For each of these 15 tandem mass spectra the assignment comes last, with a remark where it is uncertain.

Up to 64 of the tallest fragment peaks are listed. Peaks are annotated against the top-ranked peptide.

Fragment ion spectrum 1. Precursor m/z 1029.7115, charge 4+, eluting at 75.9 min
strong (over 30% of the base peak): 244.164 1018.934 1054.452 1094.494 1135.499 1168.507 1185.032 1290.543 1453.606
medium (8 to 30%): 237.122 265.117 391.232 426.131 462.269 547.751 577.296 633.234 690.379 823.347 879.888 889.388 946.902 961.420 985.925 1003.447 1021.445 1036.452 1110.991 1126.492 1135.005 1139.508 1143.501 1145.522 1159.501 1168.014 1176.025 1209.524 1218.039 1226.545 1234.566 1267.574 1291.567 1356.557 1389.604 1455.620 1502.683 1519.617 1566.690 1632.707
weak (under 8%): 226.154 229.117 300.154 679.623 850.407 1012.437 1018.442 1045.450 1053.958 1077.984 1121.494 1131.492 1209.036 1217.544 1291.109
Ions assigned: no ion series assigned
Candidate sequences: no confident match

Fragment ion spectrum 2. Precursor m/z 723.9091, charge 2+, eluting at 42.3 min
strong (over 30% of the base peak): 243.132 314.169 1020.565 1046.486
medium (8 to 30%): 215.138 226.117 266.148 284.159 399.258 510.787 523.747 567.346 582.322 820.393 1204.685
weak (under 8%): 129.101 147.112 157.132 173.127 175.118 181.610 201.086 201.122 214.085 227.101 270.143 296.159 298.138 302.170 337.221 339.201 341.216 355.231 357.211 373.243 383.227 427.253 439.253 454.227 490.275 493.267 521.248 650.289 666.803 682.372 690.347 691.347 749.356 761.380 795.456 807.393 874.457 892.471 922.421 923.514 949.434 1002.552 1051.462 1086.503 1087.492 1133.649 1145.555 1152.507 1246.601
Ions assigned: no ion series assigned
Candidate sequences: no confident match

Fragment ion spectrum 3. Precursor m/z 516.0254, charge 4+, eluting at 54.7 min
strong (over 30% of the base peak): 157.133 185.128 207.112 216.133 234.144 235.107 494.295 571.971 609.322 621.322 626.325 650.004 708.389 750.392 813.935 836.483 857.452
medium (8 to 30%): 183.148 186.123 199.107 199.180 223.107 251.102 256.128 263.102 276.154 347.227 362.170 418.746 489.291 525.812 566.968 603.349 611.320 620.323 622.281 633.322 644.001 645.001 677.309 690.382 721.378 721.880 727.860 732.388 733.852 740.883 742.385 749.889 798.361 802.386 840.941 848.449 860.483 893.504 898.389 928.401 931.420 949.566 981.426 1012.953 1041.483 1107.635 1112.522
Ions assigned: y6 (708.39) | y2 (234.14) | int. AY-CO (207.11) | y15³⁺ (626.33) | y16³⁺ (650.00) | y14²⁺ (857.45) | y5 (609.32) | a2 (157.13) | y7 (836.48) | y14³⁺ (571.97) | y2-H2O (216.13) | y4 (494.30) | int. AY (235.11) | b2 (185.13) | y13²⁺ (813.94) | int. DF (263.10) | int. YS-CO (223.11) | int. VDF (362.17) | y7²⁺ (418.75) | b9 (1112.52) | y12²⁺ M+1 (721.88) | y3 (347.23) | y12²⁺ (721.38) | y9²⁺ (525.81) | y14-H2O²⁺ (848.45) | int. YS (251.10) | y8 (949.57) | y6-H2O (690.38)
Candidate sequences:
1. IAYSK[Carbamidomethyl]DFETLKVDFLSK	60%
2. IAYSKDFE[Carbamidomethyl]TLKVDFLSK	10%
3. anything else	30%

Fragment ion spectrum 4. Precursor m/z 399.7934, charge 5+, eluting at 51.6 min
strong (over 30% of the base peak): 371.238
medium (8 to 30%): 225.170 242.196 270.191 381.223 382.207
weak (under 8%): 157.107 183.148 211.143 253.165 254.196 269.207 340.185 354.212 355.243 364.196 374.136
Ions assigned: no ion series assigned
Candidate sequences: none found

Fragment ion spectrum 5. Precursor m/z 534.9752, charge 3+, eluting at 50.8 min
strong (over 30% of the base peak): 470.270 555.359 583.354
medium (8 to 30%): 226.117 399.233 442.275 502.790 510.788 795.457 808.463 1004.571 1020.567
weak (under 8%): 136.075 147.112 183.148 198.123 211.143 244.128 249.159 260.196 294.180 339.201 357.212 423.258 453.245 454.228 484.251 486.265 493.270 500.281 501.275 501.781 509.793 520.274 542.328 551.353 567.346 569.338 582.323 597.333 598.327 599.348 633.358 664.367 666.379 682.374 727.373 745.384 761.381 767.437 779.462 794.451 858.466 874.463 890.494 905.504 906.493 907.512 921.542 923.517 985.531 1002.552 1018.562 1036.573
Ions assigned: no ion series assigned
Candidate sequences: none found

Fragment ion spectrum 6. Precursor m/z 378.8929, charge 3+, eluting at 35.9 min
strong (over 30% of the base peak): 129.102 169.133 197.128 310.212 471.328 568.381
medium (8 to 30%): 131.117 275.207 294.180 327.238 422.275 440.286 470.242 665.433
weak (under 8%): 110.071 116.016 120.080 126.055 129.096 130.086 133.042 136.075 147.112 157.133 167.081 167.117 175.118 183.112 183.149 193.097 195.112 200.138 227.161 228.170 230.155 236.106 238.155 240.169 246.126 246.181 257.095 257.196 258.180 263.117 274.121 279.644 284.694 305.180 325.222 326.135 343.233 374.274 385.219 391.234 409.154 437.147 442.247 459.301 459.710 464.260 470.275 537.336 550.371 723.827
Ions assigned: a2 (169.13) | b2 (197.13) | b3 (310.21) | y1-H2O (129.10) | y5 (568.38) | y4 (471.33) | y2 (275.21) | int. PPVK (422.28) | int. PPV (294.18) | b4 (470.24) | y6 (665.43) | y1 (147.11) | int. LC[Carbamidomethyl] (274.12) | int. PVK (325.22) | y1-NH3 (130.09) | int. VK (228.17) | y2-H2O (257.20) | imm(C(cam)) (133.04) | int. PP (195.11) | a4 (442.25) | y3 (374.27) | y5²⁺ (284.69) | int. LC[Carbamidomethyl]-CO (246.13) | int. PP-CO (167.12) | int. PPPV (391.23) | y2-NH3 (258.18)
Candidate sequences:
1. [Delta:H(2)C(2)]-AVLC[Carbamidomethyl]PPPVKK	90%
Modified residues: an acetaldehyde adduct on the N-terminus and carbamidomethylation on C4 | Calculated mass: 1133.6631 Da | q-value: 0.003

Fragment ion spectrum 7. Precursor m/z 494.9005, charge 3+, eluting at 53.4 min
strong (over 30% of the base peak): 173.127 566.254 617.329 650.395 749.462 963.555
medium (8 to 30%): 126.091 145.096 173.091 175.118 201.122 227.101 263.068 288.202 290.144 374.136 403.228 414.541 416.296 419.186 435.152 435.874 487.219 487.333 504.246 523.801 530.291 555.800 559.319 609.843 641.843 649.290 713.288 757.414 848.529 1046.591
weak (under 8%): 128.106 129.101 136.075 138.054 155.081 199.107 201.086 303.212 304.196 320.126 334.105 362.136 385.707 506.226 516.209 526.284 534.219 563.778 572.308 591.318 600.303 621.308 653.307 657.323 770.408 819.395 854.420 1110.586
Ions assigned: y4 (566.25) | y1 (175.12) | y5-CH4SO (649.29) | y5 (713.29) | y3 (419.19) | y2 (290.14) | b6 (770.41) | b6²⁺ (385.71)
Candidate sequences:
1. LPEMLK[Carboxymethyl]M[Oxidation]FEDR	40%
2. anything else	60%

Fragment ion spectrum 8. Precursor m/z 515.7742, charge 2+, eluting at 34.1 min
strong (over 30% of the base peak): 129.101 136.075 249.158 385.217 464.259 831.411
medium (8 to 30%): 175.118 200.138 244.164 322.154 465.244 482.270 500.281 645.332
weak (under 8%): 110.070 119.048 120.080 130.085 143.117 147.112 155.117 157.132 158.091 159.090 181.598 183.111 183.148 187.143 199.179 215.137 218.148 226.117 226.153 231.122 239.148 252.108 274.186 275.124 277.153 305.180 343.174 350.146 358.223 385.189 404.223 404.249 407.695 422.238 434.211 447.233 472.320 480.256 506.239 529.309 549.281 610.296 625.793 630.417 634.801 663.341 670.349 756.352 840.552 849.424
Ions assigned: y6 (831.41) | y3 (385.22) | imm(Y) (136.08) | y4-H2O (464.26) | b2 (200.14) | y4 (482.27) | y5 (645.33) | y1 (175.12) | y4-NH3 (465.24) | int. WY-CO (322.15) | y2 (274.19) | y6-NH3²⁺ (407.70) | b2-NH3 (183.11) | y7²⁺ (480.26) | imm(W) (159.09) | b4 (549.28) | int. WY (350.15) | y1-NH3 (158.09) | a3 (358.22)
Candidate sequences:
1. AKWYPE[Dehydrated]VR	85%
2. anything else	15%
Modified residues: dehydration on E6 | Calculated mass: 1029.5396 Da | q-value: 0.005

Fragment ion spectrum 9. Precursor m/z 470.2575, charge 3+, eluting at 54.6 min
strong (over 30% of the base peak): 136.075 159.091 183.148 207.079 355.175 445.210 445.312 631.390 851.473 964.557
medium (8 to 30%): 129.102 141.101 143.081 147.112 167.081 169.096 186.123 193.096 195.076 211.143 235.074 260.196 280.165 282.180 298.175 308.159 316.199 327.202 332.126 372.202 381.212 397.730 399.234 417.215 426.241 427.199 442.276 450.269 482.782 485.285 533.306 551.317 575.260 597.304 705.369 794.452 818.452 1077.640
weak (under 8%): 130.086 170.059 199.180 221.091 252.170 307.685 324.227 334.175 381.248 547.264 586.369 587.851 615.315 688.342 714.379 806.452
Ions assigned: y4 (631.39) | y6 (851.47) | y3 (445.31) | imm(Y) (136.08) | int. PI-CO (183.15) | y7 (964.56) | imm(W) (159.09) | a2 (207.08) | b4 (445.21) | int. PI (211.14) | b2 (235.07) | int. SPI-H2O (280.17) | y5 (794.45) | b6-CH4SO (551.32) | int. WK[Carbamidomethyl] (372.20) | int. WK[Carbamidomethyl]I (485.29) | y2 (260.20) | a4 (417.22) | int. GY-CO (193.10) | b4-CH4SO (381.21) | y7²⁺ (482.78) | y8 (1077.64) | y5²⁺ (397.73) | y1 (147.11) | b6-H2O (597.30) | b4-H2O (427.20) | int. SPI (298.18) | y4²⁺ (316.20) | y6²⁺ (426.24) | b3 (332.13) | y1-H2O (129.10) | int. GY (221.09) | y9²⁺ (587.85) | y1-NH3 (130.09) | int. PIL (324.23) | b7-CH4SO (714.38) | int. PILG (381.25) | y4-NH3²⁺ (307.69) | int. LGY (334.18) | b6 (615.32)
Candidate sequences:
1. M[Oxidation]SPILGYWK[Carbamidomethyl]IK	90%
Modified residues: oxidation on M1 and carbamidomethylation on K9 | Calculated mass: 1407.7584 Da | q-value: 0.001

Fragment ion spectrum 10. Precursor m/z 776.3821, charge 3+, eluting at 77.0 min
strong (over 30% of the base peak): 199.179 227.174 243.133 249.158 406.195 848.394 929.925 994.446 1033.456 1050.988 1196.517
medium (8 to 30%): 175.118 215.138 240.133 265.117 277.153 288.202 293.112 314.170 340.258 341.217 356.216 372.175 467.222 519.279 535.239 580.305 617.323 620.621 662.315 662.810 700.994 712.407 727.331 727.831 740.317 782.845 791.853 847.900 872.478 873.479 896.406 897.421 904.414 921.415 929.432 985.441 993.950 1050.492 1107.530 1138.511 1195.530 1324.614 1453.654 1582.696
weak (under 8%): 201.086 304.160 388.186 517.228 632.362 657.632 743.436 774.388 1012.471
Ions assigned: no ion series assigned
Candidate sequences: not identified

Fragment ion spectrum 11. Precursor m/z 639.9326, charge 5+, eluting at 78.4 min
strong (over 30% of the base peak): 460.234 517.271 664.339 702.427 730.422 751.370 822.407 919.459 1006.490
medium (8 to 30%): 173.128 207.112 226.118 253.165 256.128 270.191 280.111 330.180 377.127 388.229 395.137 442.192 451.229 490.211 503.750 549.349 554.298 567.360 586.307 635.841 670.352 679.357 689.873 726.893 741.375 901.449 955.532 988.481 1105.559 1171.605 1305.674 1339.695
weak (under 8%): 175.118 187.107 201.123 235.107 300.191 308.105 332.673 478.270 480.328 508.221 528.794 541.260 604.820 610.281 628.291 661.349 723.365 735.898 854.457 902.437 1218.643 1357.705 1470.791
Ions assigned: b6 (730.42) | y8 (919.46) | y9 (1006.49) | y6 (751.37) | y4 (517.27) | y8²⁺ (460.23) | a6 (702.43) | y7 (822.41) | y5 (664.34) | y10 (1105.56) | b5 (567.36) | b12-H2O²⁺ (670.35) | y3 (388.23) | int. C[Carbamidomethyl]FS-H2O (377.13) | int. PQTD (442.19) | b10 (1171.61) | b8 (955.53) | b12²⁺ (679.36) | b13-H2O²⁺ (726.89) | b10²⁺ (586.31) | b12-H2O (1339.70) | b2 (270.19) | b2-NH3 (253.17) | int. PQ (226.12) | int. C[Carbamidomethyl]FS (395.14) | y9²⁺ (503.75) | y8-H2O (901.45) | b5-H2O (549.35) | y8-H2O²⁺ (451.23) | y9-H2O (988.48) | b11²⁺ (635.84) | int. FS-CO (207.11) | int. C[Carbamidomethyl]F-CO (280.11) | y12 (1305.67) | int. SPA (256.13) | int. LS-CO (173.13) | int. PQTDV (541.26) | int. FS (235.11) | y8-NH3 (902.44) | b13 (1470.79) | b13²⁺ (735.90) | int. LS (201.12) | int. C[Carbamidomethyl]F (308.11) | int. PQTDVS (628.29) | b12 (1357.71) | int. VSL (300.19) | int. VS (187.11) | y1 (175.12) | int. IC[Carbamidomethyl]FS (508.22) | y11 (1218.64) | b9²⁺ (528.79) | b8²⁺ (478.27) | b4 (480.33) | y5²⁺ (332.67)
Candidate sequences:
1. LRPLSYPQTDVSLIC[Carbamidomethyl]FSLVSPASFENVR	75%
2. anything else	25%

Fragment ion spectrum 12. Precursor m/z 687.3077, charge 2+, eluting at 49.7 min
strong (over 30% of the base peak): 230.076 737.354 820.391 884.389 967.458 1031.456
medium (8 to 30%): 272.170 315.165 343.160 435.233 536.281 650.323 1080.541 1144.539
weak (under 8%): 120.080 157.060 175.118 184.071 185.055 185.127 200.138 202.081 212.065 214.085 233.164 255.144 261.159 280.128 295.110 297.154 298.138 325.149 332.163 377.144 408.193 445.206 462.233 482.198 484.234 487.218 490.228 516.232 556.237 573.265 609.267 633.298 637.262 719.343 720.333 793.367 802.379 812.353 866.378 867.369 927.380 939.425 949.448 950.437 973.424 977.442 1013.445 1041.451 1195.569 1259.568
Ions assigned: b2 (230.08) | y8-CH4SO (967.46) | y8 (1031.46) | y6 (737.35) | y7 (884.39) | y7-CH4SO (820.39) | y2 (272.17) | b3 (343.16) | y5 (650.32) | a3 (315.17) | y9-CH4SO (1080.54) | y3 (435.23) | y9 (1144.54) | y4 (536.28) | y8²⁺ (516.23) | int. IF-CO (233.16) | y2-NH3 (255.14) | y10 (1259.57) | a2 (202.08) | b5-CH4SO (573.27) | a4 (462.23) | y1 (175.12) | b2-H2O (212.07) | y6-H2O (719.34) | b4 (490.23) | b3-H2O (325.15) | y8-H2O (1013.45) | int. FM[Oxidation] (295.11) | y6-NH3 (720.33) | y7-NH3 (867.37) | int. IF (261.16) | y7-H2O (866.38) | y8-CH4SO²⁺ (484.23) | imm(F) (120.08) | y10-CH4SO (1195.57) | a5 (609.27) | int. IFM[Oxidation] (408.19) | b5 (637.26) | y5-NH3 (633.30)
Candidate sequences:
1. NN[Deamidated]IFM[Oxidation]SNTYPR	90%
2. N[Deamidated]NIFM[Oxidation]SNTYPR	10%
Modified residues: deamidation on N2 and oxidation on M5 | Calculated mass: 1372.6082 Da | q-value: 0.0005

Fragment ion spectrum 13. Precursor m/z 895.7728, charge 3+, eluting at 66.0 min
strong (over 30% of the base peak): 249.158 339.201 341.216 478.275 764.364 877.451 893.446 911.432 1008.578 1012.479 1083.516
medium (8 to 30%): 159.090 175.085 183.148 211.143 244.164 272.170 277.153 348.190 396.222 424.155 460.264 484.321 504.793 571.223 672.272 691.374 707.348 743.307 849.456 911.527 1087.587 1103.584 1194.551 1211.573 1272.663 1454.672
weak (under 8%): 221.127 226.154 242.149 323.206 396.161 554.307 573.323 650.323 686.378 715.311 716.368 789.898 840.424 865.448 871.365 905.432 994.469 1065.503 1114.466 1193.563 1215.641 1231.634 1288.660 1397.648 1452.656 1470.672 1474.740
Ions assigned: y3 (341.22) | y11 (1083.52) | y10 (1012.48) | y8 (764.36) | int. YI-CO (249.16) | y9 (911.43) | int. PLQ (339.20) | b7 (893.45) | y4 (478.28) | int. PL-CO (183.15) | y2 (244.16) | int. YI (277.15) | y12 (1211.57) | y12-NH3 (1194.55) | y14 (1454.67) | y7 (707.35) | int. PL (211.14) | imm(W) (159.09) | int. PLQG (396.22) | y4-H2O (460.26) | int. YIA (348.19) | b9 (1103.58) | b11 (1288.66) | y11-H2O (1065.50) | b12 (1474.74) | y2-H2O (226.15) | y3-H2O (323.21) | y10-H2O (994.47) | b10 (1231.63) | y12-H2O (1193.56) | y13 (1397.65) | a7 (865.45) | y6 (650.32) | int. LQ (242.15)
Candidate sequences:
1. SSK[Carbamidomethyl]YIAWPLQGWQATFGGGDHPPK	65%
2. [Carbamidomethyl]-SSKYIAWPLQGWQATFGGGDHPPK	5%
3. anything else	30%

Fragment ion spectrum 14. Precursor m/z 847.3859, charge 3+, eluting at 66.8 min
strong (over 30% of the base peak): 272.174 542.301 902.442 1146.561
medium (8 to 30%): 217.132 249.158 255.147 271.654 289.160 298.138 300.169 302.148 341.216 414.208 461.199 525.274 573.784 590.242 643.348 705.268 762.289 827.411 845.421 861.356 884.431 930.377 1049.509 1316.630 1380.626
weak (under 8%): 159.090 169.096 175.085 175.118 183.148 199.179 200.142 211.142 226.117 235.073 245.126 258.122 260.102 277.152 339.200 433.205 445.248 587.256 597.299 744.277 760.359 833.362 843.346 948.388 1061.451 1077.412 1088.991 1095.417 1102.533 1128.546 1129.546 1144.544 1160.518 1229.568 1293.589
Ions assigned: y10 (1146.56) | y5 (542.30) | y8 (902.44) | a2 (272.17) | y6 (643.35) | int. PAE (298.14) | y9 (1049.51) | int. PF-CO (217.13) | y10²⁺ (573.78) | y7 (845.42) | int. PAEYED (705.27) | y7-H2O (827.41) | int. PAEYE (590.24) | b2 (300.17) | y7-H2O²⁺ (414.21) | y12 (1380.63) | y8-H2O (884.43) | int. PFG (302.15) | y5-NH3 (525.27) | int. PAEY (461.20) | y5²⁺ (271.65) | y2 (289.16) | y12-CH4SO (1316.63) | y4 (445.25) | y10-H2O M+1 (1129.55) | y1 (175.12) | int. SM[Oxidation] (235.07) | int. PF (245.13) | y10-H2O (1128.55) | int. LP-CO (183.15) | b9 (1061.45) | b5 (597.30) | imm(W) (159.09) | b6 (760.36) | b10 (1160.52) | int. PA (169.10) | y11 (1293.59) | int. LP (211.14) | int. GW[Oxidation] (260.10)
Candidate sequences:
1. WLPAEYEDGVSM[Oxidation]PFGW[Oxidation]TPGVNR	90%
Modified residues: oxidation on M12 and oxidation on W16 | Calculated mass: 2539.1478 Da | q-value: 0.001

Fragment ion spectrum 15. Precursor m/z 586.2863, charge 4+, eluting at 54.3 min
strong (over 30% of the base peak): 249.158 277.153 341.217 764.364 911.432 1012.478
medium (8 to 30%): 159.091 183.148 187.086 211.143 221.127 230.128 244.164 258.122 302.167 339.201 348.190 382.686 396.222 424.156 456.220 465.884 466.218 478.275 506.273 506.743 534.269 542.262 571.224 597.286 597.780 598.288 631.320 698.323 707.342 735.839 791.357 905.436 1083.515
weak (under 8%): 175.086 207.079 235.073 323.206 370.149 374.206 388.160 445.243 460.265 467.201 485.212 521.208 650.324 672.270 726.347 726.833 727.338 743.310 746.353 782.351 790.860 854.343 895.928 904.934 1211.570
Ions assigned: y3 (341.22) | a2 (249.16) | y8 (764.36) | y9 (911.43) | b2 (277.15) | y10 (1012.48) | b3 (348.19) | y4 (478.28) | y2 (244.16) | int. PL-CO (183.15) | int. PLQ (339.20) | y11 (1083.52) | y7 (707.34) | y9²⁺ (456.22) | imm(W) (159.09) | int. PL (211.14) | int. AW (258.12) | b4 (534.27) | b5 (631.32) | y8²⁺ (382.69) | y13-H2O²⁺ (698.32) | y14²⁺ (735.84) | int. AW-CO (230.13) | y12-NH3²⁺ (597.78) | y15-NH3²⁺ (791.36) | y17²⁺ M+1 (905.44) | y12-H2O²⁺ (597.29) | y10²⁺ (506.74) | int. PLQG (396.22) | a4 (506.27) | y11²⁺ (542.26) | int. QGW[Oxidation] (388.16) | y12 (1211.57) | y17²⁺ (904.93) | y3-H2O (323.21) | y14-H2O²⁺ M+1 (727.34) | y6 (650.32) | y4-H2O (460.27) | y14-H2O²⁺ (726.83) | y8-H2O (746.35) | y17-H2O²⁺ (895.93) | y15-H2O²⁺ (790.86)
Candidate sequences:
1. YIAWPLQGW[Oxidation]QATFGGGDHPPK	70%
2. anything else	30%

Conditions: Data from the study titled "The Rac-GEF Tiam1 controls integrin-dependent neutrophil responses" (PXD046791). The biological material was derived from Mus musculus. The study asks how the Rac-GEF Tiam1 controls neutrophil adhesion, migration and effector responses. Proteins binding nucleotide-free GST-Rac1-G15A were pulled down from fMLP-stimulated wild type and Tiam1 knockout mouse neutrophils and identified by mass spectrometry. The sample: material: neutrophils; treatment: fMLP; bait GST-Rac1-G15A; extract: GST-Rac1-G15A pull-down, high-pH reversed-phase fractions. Peptides were generated by digestion with trypsin. Fragment spectra were generated by HCD and measured on Orbitrap Fusion Lumos.